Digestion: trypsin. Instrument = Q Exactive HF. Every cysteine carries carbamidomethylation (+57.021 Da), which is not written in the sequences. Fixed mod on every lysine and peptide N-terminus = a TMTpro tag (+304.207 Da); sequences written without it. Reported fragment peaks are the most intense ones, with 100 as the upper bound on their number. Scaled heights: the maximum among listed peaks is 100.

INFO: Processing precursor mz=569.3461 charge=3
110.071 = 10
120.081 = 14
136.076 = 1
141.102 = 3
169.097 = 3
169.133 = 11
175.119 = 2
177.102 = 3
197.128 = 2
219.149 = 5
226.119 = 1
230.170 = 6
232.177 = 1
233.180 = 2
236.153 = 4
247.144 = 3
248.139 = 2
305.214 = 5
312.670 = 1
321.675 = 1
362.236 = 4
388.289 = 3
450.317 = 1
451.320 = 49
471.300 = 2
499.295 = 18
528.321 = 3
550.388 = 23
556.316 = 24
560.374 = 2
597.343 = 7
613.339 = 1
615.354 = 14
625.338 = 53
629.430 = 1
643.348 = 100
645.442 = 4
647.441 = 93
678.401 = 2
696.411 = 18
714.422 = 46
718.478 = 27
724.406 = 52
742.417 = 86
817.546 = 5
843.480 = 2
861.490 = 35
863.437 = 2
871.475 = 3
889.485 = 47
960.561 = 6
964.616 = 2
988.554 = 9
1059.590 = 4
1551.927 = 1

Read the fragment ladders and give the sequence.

The precursor's neutral mass is 1705.016 Da, given m/z 569.3461 and charge 3+.

Beginning at water plus a proton (19.018), read the y ions from the C-terminus:
y1 451.320: +432.302 = K(+304.21)
y2 550.388: +99.068 = V
y3 647.441: +97.053 = P
y4 718.478: +71.037 = A
y5 817.546: +99.068 = V
y6 964.616: +147.070 = F
MH+ - last y ion: 741.41 = residues left unassigned

b series, read from the N-terminus, starting from a proton (1.007):
b1 362.236: +361.229 = G with the terminal +304.21
b2 499.295: +137.059 = H
b3 556.316: +57.021 = G
b4 643.348: +87.032 = S
b5 742.417: +99.069 = V
b6 889.485: +147.068 = F
b7 988.554: +99.069 = V
b8 1059.590: +71.036 = A
From the end of the b ladder to the whole peptide (MH+, less water): 628.42 = residues left unassigned

The peptide matched here is GHGSVFVAPVK; its mass is calculated as 1705.017 Da.

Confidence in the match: secure, 99%
Explained peaks:
451.320 y1
550.388 y2
647.441 y3
718.478 y4
817.546 y5
964.616 y6
362.236 b1
499.295 b2
556.316 b3
643.348 b4
742.417 b5
889.485 b6
988.554 b7
1059.590 b8
629.430 y3-H2O
625.338 b4-H2O
724.406 b5-H2O
871.475 b6-H2O
471.300 a2
528.321 a3
615.354 a4
714.422 a5
861.490 a6
960.561 a7
141.102 internal AP-CO
169.097 internal AP
169.133 internal PV-CO
197.128 internal PV
219.149 internal VF-CO
247.144 internal VF
110.071 immonium H
120.081 immonium F
305.214 cleaved tag